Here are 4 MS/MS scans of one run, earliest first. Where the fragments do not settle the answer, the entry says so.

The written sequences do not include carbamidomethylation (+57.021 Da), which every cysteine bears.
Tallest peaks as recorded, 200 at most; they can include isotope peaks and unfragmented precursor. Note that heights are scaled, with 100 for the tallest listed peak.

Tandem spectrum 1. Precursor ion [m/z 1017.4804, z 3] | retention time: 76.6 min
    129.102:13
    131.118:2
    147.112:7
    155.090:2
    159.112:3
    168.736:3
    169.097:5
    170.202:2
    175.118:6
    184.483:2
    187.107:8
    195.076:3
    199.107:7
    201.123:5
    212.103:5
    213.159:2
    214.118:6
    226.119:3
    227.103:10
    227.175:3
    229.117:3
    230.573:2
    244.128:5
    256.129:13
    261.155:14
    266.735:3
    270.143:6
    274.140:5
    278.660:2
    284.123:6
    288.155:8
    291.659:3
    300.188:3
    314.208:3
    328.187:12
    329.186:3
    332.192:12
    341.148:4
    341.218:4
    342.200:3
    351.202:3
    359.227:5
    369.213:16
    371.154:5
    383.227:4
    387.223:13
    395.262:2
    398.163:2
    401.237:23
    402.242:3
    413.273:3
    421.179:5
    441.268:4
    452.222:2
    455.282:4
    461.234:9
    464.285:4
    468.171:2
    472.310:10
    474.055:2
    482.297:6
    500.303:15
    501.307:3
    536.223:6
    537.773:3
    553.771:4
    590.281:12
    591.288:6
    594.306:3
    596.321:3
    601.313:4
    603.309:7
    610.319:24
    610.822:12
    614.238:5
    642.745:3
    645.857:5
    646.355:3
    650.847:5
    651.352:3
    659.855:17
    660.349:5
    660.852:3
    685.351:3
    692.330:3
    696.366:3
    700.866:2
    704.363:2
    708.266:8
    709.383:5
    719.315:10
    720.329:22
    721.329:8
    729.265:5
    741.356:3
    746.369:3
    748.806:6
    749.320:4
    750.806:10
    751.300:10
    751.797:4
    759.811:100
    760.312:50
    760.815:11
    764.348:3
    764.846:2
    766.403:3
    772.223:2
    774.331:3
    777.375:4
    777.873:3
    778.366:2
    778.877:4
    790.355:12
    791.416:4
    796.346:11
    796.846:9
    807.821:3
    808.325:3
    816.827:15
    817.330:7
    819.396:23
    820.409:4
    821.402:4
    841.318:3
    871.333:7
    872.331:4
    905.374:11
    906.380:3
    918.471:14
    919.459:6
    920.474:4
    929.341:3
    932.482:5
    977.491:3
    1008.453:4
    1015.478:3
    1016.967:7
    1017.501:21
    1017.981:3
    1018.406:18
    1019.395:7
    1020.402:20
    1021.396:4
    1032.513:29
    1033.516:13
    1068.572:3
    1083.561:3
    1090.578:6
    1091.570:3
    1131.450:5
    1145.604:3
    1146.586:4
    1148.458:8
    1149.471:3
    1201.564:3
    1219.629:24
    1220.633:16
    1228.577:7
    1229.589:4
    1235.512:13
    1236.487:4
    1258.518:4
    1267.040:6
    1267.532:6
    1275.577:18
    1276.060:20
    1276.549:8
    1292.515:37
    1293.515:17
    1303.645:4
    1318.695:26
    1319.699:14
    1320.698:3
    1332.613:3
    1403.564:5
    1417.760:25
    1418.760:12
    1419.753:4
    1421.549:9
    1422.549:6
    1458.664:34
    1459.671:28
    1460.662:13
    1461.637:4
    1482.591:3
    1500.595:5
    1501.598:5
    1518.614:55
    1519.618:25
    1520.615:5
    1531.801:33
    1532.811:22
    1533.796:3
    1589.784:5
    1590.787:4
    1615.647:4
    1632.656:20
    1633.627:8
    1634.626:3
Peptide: VSSLLPGHEGLEVVNPEGSQDDAEEEANK selected as M+1 99%
Intensity explained: 64%; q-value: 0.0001
Annotation: 147.112 is y1; 261.155 is y2; 332.192 is y3; 461.234 is y4; 590.281 is y5; 719.315 is y6; 790.355 is y7; 905.374 is y8; 1020.402 is y9; 1148.458 is y10; 1235.512 is y11; 1292.515 is y12; 1421.549 is y13; 1518.614 is y14; 759.811 is y14++; 1632.656 is y15; 816.827 is y15++; 1275.577 is y24++; 187.107 is b2; 274.140 is b3; 387.223 is b4; 500.303 is b5; 920.474 is b9; 977.491 is b10; 1090.578 is b11; 1219.629 is b12; 610.319 is b12++; 1318.695 is b13; 659.855 is b13++; 1417.760 is b14; 709.383 is b14++; 1531.801 is b15; 766.403 is b15++; 129.102 is y1-H2O; 244.128 is y2-NH3; 1131.450 is y10-NH3; 1403.564 is y13-H2O; 1500.595 is y14-H2O; 1501.598 is y14-NH3; 750.806 is y14-H2O++; 1615.647 is y15-NH3; 807.821 is y15-H2O++; 1267.040 is y24-NH3++; 169.097 is b2-H2O; 256.129 is b3-H2O; 369.213 is b4-H2O; 482.297 is b5-H2O; 601.313 is b12-H2O++; 650.847 is b13-H2O++; 159.112 is a2; 359.227 is a4; 472.310 is a5; 199.107 is internal PE-CO; 201.123 is internal SL; 212.103 is internal NP; 214.118 is internal VN; 227.103 is internal PE; 227.175 is internal LL; 229.117 is internal EV; 270.143 is internal SSL-H2O; 284.123 is internal PEG; 288.155 is internal SSL; 314.208 is internal SLL; 328.187 is internal EVV; 342.200 is internal LEV; 371.154 is internal PEGS; 398.163 is internal NPEG; 401.237 is internal SSLL; 421.179 is internal PGHE; 441.268 is internal LEVV; 591.288 is internal PGHEGL; 614.238 is internal PEGSQD; 402.242 is internal SSLL isotope; 501.307 is b5 isotope; 610.822 is b12++ isotope; 651.352 is b13-H2O++ isotope; 760.312 is y14++ isotope; 760.815 is y14++ 2nd isotope; 808.325 is y15-H2O++ isotope; 817.330 is y15++ isotope; 906.380 is y8 isotope; 1220.633 is b12 isotope; 1267.532 is y24-NH3++ isotope; 1293.515 is y12 isotope; 1319.699 is b13 isotope; 1320.698 is b13 2nd isotope; 1418.760 is b14 isotope; 1419.753 is b14 2nd isotope; 1422.549 is y13 isotope; 1519.618 is y14 isotope; 1520.615 is y14 2nd isotope; 1532.811 is b15 isotope

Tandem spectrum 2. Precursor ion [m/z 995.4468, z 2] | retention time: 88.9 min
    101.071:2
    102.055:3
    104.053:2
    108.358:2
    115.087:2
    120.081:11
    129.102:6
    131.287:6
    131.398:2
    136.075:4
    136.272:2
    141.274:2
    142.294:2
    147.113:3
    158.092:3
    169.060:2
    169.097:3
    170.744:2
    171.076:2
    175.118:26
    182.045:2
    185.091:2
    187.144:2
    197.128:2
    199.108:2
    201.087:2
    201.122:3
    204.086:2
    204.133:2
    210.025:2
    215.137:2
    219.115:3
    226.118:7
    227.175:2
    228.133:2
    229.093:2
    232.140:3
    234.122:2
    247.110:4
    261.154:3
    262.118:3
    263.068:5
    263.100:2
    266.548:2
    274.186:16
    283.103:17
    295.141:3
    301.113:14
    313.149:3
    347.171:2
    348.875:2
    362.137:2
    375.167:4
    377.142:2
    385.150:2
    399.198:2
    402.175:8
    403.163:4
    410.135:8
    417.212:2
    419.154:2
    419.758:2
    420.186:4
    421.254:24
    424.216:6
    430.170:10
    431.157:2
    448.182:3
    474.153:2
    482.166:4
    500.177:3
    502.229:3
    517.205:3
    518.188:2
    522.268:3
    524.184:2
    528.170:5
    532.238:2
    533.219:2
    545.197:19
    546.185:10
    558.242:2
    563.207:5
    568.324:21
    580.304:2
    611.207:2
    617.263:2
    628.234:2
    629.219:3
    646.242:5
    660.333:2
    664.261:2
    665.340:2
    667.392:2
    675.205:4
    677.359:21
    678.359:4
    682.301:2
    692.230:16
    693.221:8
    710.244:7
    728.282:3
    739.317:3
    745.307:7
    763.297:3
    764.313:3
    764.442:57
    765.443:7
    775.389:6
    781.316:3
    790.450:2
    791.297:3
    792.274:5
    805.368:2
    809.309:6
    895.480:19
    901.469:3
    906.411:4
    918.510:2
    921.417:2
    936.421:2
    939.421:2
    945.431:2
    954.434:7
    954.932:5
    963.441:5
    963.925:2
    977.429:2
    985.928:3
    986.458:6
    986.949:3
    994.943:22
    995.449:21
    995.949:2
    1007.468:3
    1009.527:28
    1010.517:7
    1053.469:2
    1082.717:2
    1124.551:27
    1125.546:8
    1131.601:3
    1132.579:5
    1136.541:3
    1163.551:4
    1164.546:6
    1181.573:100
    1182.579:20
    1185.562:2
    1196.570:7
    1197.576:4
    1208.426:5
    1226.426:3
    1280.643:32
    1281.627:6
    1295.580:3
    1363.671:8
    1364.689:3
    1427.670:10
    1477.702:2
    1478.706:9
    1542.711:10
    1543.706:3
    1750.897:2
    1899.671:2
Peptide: EGNFDM[Oxidation]VGN[Deamidated]NMPVFFVR 70%; EGNFDM[Oxidation]VGNN[Deamidated]MPVFFVR 30%
Localization is not certain.
Annotation (best match): 175.118 is y1; 274.186 is y2; 421.254 is y3; 568.324 is y4; 667.392 is y5; 764.442 is y6; 895.480 is y7; 1009.527 is y8; 1124.551 is y9; 1181.573 is y10; 1280.643 is y11; 1427.670 is y12; 1542.711 is y13; 301.113 is b3; 448.182 is b4; 563.207 is b5; 710.244 is b6; 809.309 is b7; 158.092 is y1-NH3; 1164.546 is y10-NH3; 1363.671 is y12-CH4SO; 1478.706 is y13-CH4SO; 169.060 is b2-H2O; 283.103 is b3-H2O; 430.170 is b4-H2O; 431.157 is b4-NH3; 545.197 is b5-H2O; 546.185 is b5-NH3; 646.242 is b6-CH4SO; 692.230 is b6-H2O; 693.221 is b6-NH3; 791.297 is b7-H2O; 1208.426 is b11-H2O; 102.055 is a1; 420.186 is a4; 781.316 is a7; 963.441 is prec-CH4SO++; 995.449 is prec++; 197.128 is internal PV; 219.115 is internal M[Oxidation]V-CO; 234.122 is internal NF-CO; 247.110 is internal M[Oxidation]V; 262.118 is internal NF; 263.068 is internal DM[Oxidation]; 263.100 is internal FD; 295.141 is internal FF; 362.137 is internal DM[Oxidation]V; 377.142 is internal NFD; 410.135 is internal FDM[Oxidation]; 104.053 is immonium M; 120.081 is immonium F; 765.443 is y6 isotope; 995.949 is prec++ isotope; 1125.546 is y9 isotope; 1182.579 is y10 isotope; 1543.706 is y13 isotope

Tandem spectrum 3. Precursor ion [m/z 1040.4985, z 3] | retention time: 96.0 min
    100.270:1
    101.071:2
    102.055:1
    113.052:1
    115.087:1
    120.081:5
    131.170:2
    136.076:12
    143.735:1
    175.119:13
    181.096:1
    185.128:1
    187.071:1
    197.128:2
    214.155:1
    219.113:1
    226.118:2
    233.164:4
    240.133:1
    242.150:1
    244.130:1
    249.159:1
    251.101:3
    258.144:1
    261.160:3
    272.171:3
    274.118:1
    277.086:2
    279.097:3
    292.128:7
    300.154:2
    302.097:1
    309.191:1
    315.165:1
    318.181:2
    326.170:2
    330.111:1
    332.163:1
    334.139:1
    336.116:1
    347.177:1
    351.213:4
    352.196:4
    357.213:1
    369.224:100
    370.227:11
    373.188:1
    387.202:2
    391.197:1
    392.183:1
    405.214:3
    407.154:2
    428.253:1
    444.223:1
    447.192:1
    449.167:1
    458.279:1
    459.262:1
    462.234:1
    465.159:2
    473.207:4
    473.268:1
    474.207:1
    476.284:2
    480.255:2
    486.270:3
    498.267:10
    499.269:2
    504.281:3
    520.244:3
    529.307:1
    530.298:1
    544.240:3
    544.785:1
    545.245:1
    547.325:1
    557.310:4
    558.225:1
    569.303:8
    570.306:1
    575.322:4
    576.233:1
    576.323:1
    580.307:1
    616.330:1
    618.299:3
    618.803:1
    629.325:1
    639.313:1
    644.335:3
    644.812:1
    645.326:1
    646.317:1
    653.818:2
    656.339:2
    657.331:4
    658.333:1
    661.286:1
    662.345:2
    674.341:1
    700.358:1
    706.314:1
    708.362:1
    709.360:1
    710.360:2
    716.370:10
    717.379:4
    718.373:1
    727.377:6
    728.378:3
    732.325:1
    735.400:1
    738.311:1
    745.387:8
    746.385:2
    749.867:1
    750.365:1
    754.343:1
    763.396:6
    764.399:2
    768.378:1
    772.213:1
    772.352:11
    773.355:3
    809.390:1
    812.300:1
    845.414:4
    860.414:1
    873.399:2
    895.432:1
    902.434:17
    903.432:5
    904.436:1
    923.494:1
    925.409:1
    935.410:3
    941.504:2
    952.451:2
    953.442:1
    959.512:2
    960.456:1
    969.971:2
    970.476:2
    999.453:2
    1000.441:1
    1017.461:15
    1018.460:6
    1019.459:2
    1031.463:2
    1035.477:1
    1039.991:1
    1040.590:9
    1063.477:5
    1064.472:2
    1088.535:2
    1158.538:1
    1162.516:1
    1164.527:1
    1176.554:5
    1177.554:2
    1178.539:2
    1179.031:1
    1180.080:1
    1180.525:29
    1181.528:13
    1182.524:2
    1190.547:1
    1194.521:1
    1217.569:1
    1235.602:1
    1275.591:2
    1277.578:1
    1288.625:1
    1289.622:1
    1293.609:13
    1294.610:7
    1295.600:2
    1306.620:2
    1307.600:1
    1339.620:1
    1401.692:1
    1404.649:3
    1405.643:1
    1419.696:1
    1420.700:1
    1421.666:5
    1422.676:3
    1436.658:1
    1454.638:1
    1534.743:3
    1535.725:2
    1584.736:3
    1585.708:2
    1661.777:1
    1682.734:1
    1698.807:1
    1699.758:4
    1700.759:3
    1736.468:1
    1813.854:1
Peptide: LFGSVASTPVEM[Oxidation]ALDYQLYDGEFAEPPR selected as M+1 99%
Intensity explained: 76%; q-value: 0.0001
Annotation: 175.119 is y1; 272.171 is y2; 369.224 is y3; 498.267 is y4; 569.303 is y5; 716.370 is y6; 845.414 is y7; 902.434 is y8; 1017.461 is y9; 1180.525 is y10; 1293.609 is y11; 1421.666 is y12; 1584.736 is y13; 1699.758 is y14; 1178.539 is y20++; 953.442 is y26+++; 261.160 is b2; 318.181 is b3; 405.214 is b4; 504.281 is b5; 575.322 is b6; 662.345 is b7; 763.396 is b8; 959.512 is b10; 1235.602 is b12; 1306.620 is b13; 1534.743 is b15; 351.213 is y3-H2O; 352.196 is y3-NH3; 480.255 is y4-H2O; 999.453 is y9-H2O; 1000.441 is y9-NH3; 1162.516 is y10-H2O; 1275.591 is y11-H2O; 1404.649 is y12-NH3; 1682.734 is y14-NH3; 387.202 is b4-H2O; 486.270 is b5-H2O; 557.310 is b6-H2O; 644.335 is b7-H2O; 745.387 is b8-H2O; 941.504 is b10-H2O; 1288.625 is b13-H2O; 233.164 is a2; 476.284 is a5; 547.325 is a6; 735.400 is a8; 185.128 is internal AL; 187.071 is internal GE; 197.128 is internal PV; 214.155 is internal QL-CO; 219.113 is internal FA; 226.118 is internal GSV-H2O; 240.133 is internal SVA-H2O; 242.150 is internal QL; 244.130 is internal GSV; 251.101 is internal DY-CO; 258.144 is internal SVA; 277.086 is internal EM[Oxidation]; 279.097 is internal DY; 292.128 is internal YQ; 300.154 is internal ALD; 302.097 is internal DGE; 315.165 is internal GSVA; 326.170 is internal PVE; 332.163 is internal M[Oxidation]AL; 334.139 is internal GEF; 336.116 is internal YDG; 391.197 is internal FGSV; 392.183 is internal LDY; 407.154 is internal DYQ; 447.192 is internal VEM[Oxidation]A; 449.167 is internal DGEF; 465.159 is internal YDGE; 473.207 is internal PVEM[Oxidation]; 544.240 is internal PVEM[Oxidation]A; 657.331 is internal PVEM[Oxidation]AL; 101.071 is immonium Q; 102.055 is immonium E; 120.081 is immonium F; 136.076 is immonium Y; 370.227 is y3 isotope; 474.207 is internal PVEM[Oxidation] isotope; 499.269 is y4 isotope; 545.245 is internal PVEM[Oxidation]A isotope; 570.306 is y5 isotope; 576.323 is b6 isotope; 658.333 is internal PVEM[Oxidation]AL isotope; 717.379 is y6 isotope; 746.385 is b8-H2O isotope; 764.399 is b8 isotope; 903.432 is y8 isotope; 904.436 is y8 2nd isotope; 1018.460 is y9 isotope; 1019.459 is y9 2nd isotope; 1179.031 is y20++ isotope; 1181.528 is y10 isotope; 1182.524 is y10 2nd isotope; 1289.622 is b13-H2O isotope; 1294.610 is y11 isotope; 1405.643 is y12-NH3 isotope; 1422.676 is y12 isotope; 1700.759 is y14 isotope

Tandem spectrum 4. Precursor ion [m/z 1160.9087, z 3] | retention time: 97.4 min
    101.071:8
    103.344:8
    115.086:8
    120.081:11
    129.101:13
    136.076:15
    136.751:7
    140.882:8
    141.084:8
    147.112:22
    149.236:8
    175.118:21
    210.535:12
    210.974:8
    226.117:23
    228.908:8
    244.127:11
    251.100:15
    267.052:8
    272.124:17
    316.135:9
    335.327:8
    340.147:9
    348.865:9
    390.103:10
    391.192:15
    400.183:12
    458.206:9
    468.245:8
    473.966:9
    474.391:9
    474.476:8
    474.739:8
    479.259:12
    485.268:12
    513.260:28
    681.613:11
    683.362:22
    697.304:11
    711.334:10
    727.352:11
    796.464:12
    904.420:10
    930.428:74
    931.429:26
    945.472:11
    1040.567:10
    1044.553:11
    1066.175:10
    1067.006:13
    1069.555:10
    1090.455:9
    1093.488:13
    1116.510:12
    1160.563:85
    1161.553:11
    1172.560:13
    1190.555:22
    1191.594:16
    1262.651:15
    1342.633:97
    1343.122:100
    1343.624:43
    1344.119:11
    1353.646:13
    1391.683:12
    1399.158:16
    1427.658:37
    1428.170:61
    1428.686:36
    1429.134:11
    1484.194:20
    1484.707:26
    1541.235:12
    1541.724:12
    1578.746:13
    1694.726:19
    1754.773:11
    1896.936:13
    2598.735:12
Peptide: DGVQLLGLPQDLTGYSKPEDLFYPPMVDSER selected as M+1 90%
Intensity explained: 49%; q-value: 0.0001; From protein: Glycosyltransferase (AXG93_2712s1000, A0A176VLZ7)
Annotation: 175.118 is y1; 391.192 is y3; 930.428 is y8; 1093.488 is y9; 1353.646 is y11; 1172.560 is y20++; 1342.633 is y23++; 1399.158 is y24++; 1427.658 is y25++; 1484.194 is y26++; 272.124 is b3; 400.183 is b4; 513.260 is b5; 683.362 is b7; 796.464 is b8; 244.127 is a3; 485.268 is a5; 1160.563 is prec+++; 226.117 is internal PQ; 251.100 is internal YS; 101.071 is immonium Q; 120.081 is immonium F; 136.076 is immonium Y; 931.429 is y8 isotope; 1428.170 is y25++ isotope; 1484.707 is y26++ isotope

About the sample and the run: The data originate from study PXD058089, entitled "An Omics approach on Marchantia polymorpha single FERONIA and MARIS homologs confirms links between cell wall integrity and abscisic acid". Material from Marchantia polymorpha was analysed. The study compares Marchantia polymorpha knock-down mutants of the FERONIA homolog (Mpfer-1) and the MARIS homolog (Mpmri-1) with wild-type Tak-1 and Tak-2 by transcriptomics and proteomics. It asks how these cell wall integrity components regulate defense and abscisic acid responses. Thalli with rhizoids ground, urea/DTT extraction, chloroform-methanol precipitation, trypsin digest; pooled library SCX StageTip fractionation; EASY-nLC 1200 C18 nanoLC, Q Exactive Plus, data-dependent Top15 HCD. Sample details: run type: fraction series; material: thallus with rhizoids; pooled conditions: Tak-1, Tak-2, Mpfer-1, Mpmri-1; extract: strong cation exchange fractionation; fraction: SCX fraction 6. Proteins were subjected to digestion with trypsin. Run on Q Exactive Plus, fragmented with HCD.